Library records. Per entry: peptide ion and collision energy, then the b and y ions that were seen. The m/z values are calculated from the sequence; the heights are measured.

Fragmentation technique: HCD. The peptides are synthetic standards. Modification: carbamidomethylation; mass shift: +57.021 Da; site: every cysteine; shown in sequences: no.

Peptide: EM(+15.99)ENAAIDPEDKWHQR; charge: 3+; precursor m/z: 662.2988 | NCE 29
175.119 40 y1
277.085 80 b2
303.178 50 y2
377.709 30 y5²⁺
435.222 50 y6²⁺
440.236 70 y3
548.270 999 y8²⁺
591.208 20 b5
605.784 280 y9²⁺
626.316 90 y4
697.844 420 y11²⁺
733.363 270 y12²⁺
754.411 70 y5
790.384 200 y13²⁺
854.906 250 y14²⁺
869.438 50 y6
998.480 20 y7
1095.533 140 y8
1210.560 60 y9
1323.644 20 y10

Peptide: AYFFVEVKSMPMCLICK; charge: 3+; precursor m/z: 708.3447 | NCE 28
147.113 170 y1
235.108 729 b2
307.143 350 y2
382.176 330 b3
420.228 120 y3
461.221 400 y7²⁺
529.245 50 b4
533.312 50 y4
634.305 210 y10²⁺
683.839 270 y11²⁺
693.342 230 y5
748.361 380 y12²⁺
757.356 140 b6
797.895 699 y13²⁺
824.383 140 y6
871.429 999 y14²⁺
921.435 869 y7
944.963 979 y15²⁺
1052.476 180 y8
1071.551 140 b9
1139.508 380 y9
1267.603 160 y10

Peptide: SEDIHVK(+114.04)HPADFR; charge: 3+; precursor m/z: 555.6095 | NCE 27
217.082 240 b2
303.156 619 y5²⁺
322.187 999 y2
332.109 340 b3
371.685 50 y6²⁺
437.214 60 y3
492.754 170 y7²⁺
508.251 110 y4
530.762 450 b8²⁺
542.288 260 y8²⁺
582.252 170 b5
605.304 799 y5
610.818 759 y9²⁺
614.807 40 b10²⁺
667.360 220 y10²⁺
672.321 859 b11²⁺
681.320 150 b6
724.873 729 y11²⁺
742.363 120 y6
789.395 50 y12²⁺
923.458 80 b7
984.501 110 y7
1060.517 210 b8

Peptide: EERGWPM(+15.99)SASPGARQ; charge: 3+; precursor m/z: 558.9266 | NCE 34
147.076 40 y1
264.648 370 y5²⁺
303.178 20 y2
308.164 50 y6²⁺
329.651 20 b5²⁺
374.215 20 y3
378.177 280 b6²⁺
415.194 40 b3
431.236 210 y4
451.695 100 b7²⁺
472.215 80 b4
495.211 60 b8²⁺
509.243 80 y10²⁺
528.289 999 y5
530.729 20 b9²⁺
615.321 649 y6
658.294 509 b5
686.358 160 y7
773.390 290 y8
902.383 50 b7
920.425 20 y9
989.415 20 b8
1060.452 10 b9
1147.484 20 b10

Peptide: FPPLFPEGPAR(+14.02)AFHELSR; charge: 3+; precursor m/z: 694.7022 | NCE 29
175.119 40 y1
245.128 120 b2
342.181 20 b3
455.265 40 b4
599.328 10 y10²⁺
602.334 30 b5
627.839 60 y11²⁺
740.886 300 y13²⁺
814.421 150 y14²⁺
870.963 70 y15²⁺
910.978 40 b16²⁺
919.489 999 y16²⁺
968.015 30 y17²⁺

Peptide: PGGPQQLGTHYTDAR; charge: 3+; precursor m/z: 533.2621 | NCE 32
155.081 200 b2
175.119 80 y1
212.103 140 b3
246.156 999 y2
309.156 10 b4
361.183 40 y3
381.680 120 y6²⁺
432.204 40 y7²⁺
437.214 80 b5
460.715 90 y8²⁺
462.231 140 y4
487.246 90 b10²⁺
565.273 90 b6
568.778 20 b11²⁺
581.286 60 y10²⁺
625.294 310 y5
645.315 30 y11²⁺
676.815 270 b13²⁺
678.357 40 b7
693.842 180 y12²⁺
722.352 190 y13²⁺
735.378 20 b8
750.863 430 y14²⁺
762.353 130 y6
836.426 30 b9
863.401 60 y7
920.422 260 y8
973.485 20 b10
1033.506 110 y9
1161.565 70 y10
1289.623 10 y11

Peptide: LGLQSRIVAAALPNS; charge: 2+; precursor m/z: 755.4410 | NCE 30
220.093 80 y2
317.146 999 y3
430.230 110 y4
434.274 10 b8²⁺
469.793 50 b9²⁺
505.311 90 b10²⁺
540.830 40 b11²⁺
655.389 20 b6
768.473 10 b7
867.541 40 b8
938.578 40 b9
1009.615 70 b10
1080.652 230 b11
1193.736 709 b12

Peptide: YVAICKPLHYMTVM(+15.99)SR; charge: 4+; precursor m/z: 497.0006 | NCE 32
175.119 169 y1
262.151 169 y2
263.139 661 b2
334.176 253 b3
409.186 464 y3
447.260 42 b4
493.249 42 b12³⁺
508.255 281 y4
513.581 310 y12³⁺
520.736 366 y8²⁺
541.794 98 b9²⁺
551.275 169 y13³⁺
574.954 676 y14³⁺
575.284 661 b14³⁺
577.278 70 y9²⁺
607.977 183 y15³⁺
609.302 886 y5
623.326 42 b10²⁺
625.805 647 y10²⁺
688.846 70 b11²⁺
689.852 422 y11²⁺
739.370 70 b12²⁺
740.343 633 y6
769.867 999 y12²⁺
826.409 197 y13²⁺
861.928 127 y14²⁺
862.422 127 b14²⁺
903.406 492 y7
1040.465 113 y8
1250.602 155 y10

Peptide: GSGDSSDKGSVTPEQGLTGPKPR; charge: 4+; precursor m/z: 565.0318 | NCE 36
145.061 240 b2
175.119 50 y1
249.163 50 y4²⁺
272.172 210 y2
277.674 90 y5²⁺
317.109 50 b4
328.198 120 y6²⁺
384.740 30 y7²⁺
393.888 430 y11³⁺
400.267 20 y3
404.141 30 b5
413.251 130 y8²⁺
427.570 40 y12³⁺
477.280 230 y9²⁺
497.319 180 y4
539.736 20 b12²⁺
541.801 220 y10²⁺
551.309 30 y16³⁺
554.341 490 y5
590.328 999 y11²⁺
606.200 30 b7
640.852 230 y12²⁺
647.673 30 y19³⁺
655.389 689 y6
705.022 60 y21³⁺
733.902 40 y14²⁺
768.473 120 y7
791.317 40 b9
825.494 589 y8
878.349 160 b10
953.553 350 y9
977.417 110 b11
1078.465 30 b12
1082.595 200 y10
1179.648 130 y11